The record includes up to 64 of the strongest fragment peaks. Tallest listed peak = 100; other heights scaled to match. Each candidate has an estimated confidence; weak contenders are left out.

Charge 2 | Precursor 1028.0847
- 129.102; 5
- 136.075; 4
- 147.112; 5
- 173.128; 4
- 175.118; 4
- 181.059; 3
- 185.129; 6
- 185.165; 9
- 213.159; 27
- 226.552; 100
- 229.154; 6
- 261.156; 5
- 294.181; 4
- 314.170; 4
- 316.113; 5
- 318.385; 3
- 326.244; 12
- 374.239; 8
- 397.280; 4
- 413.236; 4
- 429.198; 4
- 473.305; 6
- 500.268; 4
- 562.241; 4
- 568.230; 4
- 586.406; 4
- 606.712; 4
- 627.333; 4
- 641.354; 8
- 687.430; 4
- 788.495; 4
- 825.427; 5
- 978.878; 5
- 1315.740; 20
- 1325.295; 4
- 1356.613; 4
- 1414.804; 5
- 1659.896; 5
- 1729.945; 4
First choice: VIIAEDVEGEVLTTLVLNK
Chance of being right: 0.99
Other possibilities: none in contention
PTMs: none; Chemical formula: C92H159N21O31; Precursor mass error: +1.8 ppm; Explained intensity: 43%; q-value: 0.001; Organism: Fervidobacterium changbaicum; Precursor neutral mass: 2054.155 Da; Cleavage: one end was not made by the enzyme; Residues whose order the peaks leave open: V1-I2, E5-D6, E8-L12, T14-L15
Labelled peaks: 129.102 y1-H2O, 147.112 y1, 185.165 a2, 213.159 b2, 261.156 y2, 314.170 int. IAE, 316.113 int. AED, 326.244 b3, 374.239 y3, 397.280 b4, 429.198 int. IAED, 473.305 y4, 641.354 b6, 687.430 y6, 788.495 y7, 1315.740 y12, 1414.804 y13, 1729.945 y16

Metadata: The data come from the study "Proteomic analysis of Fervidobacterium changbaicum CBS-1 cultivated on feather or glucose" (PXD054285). Taxon: Fervidobacterium changbaicum. Conditions of this sample: strain: CBS-1; genome: CP026721. Proteins were digested with trypsin. The instrument in this experiment was Orbitrap Exploris 480.